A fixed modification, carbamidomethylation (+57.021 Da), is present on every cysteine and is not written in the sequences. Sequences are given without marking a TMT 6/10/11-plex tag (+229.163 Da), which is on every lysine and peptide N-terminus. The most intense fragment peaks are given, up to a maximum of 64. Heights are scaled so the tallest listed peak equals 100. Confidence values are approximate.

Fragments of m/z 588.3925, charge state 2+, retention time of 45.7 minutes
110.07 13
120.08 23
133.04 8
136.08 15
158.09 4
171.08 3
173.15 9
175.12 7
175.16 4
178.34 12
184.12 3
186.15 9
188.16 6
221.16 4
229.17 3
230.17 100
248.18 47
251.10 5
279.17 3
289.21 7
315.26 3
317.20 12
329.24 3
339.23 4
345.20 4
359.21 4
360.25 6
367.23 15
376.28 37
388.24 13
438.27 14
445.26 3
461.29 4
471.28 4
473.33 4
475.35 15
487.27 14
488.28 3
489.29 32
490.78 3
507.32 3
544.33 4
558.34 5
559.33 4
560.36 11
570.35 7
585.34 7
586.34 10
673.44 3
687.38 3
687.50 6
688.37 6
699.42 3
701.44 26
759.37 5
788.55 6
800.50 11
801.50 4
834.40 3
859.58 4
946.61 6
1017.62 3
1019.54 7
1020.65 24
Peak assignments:
376.28 → y1
475.35 → y2
687.50 → y4
788.55 → y5
859.58 → y6
317.20 → b1
388.24 → b2
489.29 → b3
701.44 → b5
800.50 → b6
471.28 → b3-H2O
570.35 → b4-H2O
289.21 → a1
360.25 → a2
461.29 → a3
673.44 → a5
230.17 → whole tag
Possible identities:
#1 SATVLVK [highly likely]
Modified residues: only the fixed ones; Formula: C48[13C]8H100N10[15N]2O14; Theoretical neutral mass: 1174.7691 Da; Error: +1.1 ppm; Intensity explained: 45%; Bonds covered: 5 of 6; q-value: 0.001; Measured neutral mass: 1174.770 Da; Residues the ladder does not order: V4-L5

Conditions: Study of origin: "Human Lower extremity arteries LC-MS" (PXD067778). The analysed material came from Homo sapiens. Experimental condition: material: lower extremity artery. Proteins were proteolysed with trypsin. The mass spectrometer used was TripleTOF 5600, with HCD as the fragmentation method.